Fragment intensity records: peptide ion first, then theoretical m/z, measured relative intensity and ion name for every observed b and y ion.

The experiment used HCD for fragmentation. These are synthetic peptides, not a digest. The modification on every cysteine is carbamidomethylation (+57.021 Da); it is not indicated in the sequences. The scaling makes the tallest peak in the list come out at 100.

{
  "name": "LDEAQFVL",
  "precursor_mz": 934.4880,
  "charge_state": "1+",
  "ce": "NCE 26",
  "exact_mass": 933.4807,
  "masses": [229.118, 358.161, 429.198, 506.297, 557.257, 704.325, 803.393],
  "heights": [17, 22, 32, 11, 59, 98, 100],
  "label": ["b2+", "b3+", "b4+", "y4+", "b5+", "b6+", "b7+"]
}

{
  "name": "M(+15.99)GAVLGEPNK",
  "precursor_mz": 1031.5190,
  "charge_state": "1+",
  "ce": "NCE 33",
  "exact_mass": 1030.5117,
  "masses": [147.113, 205.064, 261.156, 276.101, 358.208, 375.170, 487.251, 488.254, 544.273, 545.275, 657.357, 674.318, 756.425, 827.462, 884.484],
  "heights": [3, 13, 6, 21, 100, 23, 9, 8, 36, 3, 27, 12, 9, 4, 5],
  "label": ["y1+", "b2+", "y2+", "b3+", "y3+", "b4+", "y4+", "b5+", "y5+", "b6+", "y6+", "b7+", "y7+", "y8+", "y9+"]
}

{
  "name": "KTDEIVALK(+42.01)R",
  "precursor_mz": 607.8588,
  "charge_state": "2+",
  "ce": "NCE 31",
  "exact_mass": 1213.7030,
  "masses": [175.119, 230.150, 345.177, 345.224, 458.309, 474.219, 529.346, 587.304, 628.414, 686.372, 741.498, 757.409, 870.541, 985.568, 1040.599, 1086.615],
  "heights": [13, 10, 13, 8, 11, 7, 46, 13, 81, 8, 41, 4, 39, 83, 2, 100],
  "label": ["y1+", "b2+", "b3+", "y2+", "y3+", "b4+", "y4+", "b5+", "y5+", "b6+", "y6+", "b7+", "y7+", "y8+", "b9+", "y9+"]
}

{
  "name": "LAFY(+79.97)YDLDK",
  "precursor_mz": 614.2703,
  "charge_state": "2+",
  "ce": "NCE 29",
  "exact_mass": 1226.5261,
  "masses": [147.113, 185.128, 262.140, 332.197, 375.224, 490.251, 522.210, 557.728, 575.227, 653.314, 853.317, 896.344, 1043.412, 1114.449],
  "heights": [6, 31, 8, 4, 12, 7, 85, 29, 4, 28, 5, 44, 100, 44],
  "label": ["y1+", "b2+", "y2+", "b3+", "y3+", "y4+", "y7++", "y8++", "b4+", "y5+", "b6+", "y6+", "y7+", "y8+"]
}

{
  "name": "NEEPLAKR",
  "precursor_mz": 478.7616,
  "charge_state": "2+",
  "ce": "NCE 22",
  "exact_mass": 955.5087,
  "masses": [175.119, 244.093, 292.698, 303.214, 357.219, 373.135, 374.251, 421.740, 487.335, 584.388, 713.430, 842.473],
  "heights": [5, 58, 4, 2, 13, 42, 3, 11, 1, 100, 45, 1],
  "label": ["y1+", "b2+", "y5++", "y2+", "y6++", "b3+", "y3+", "y7++", "y4+", "y5+", "y6+", "y7+"]
}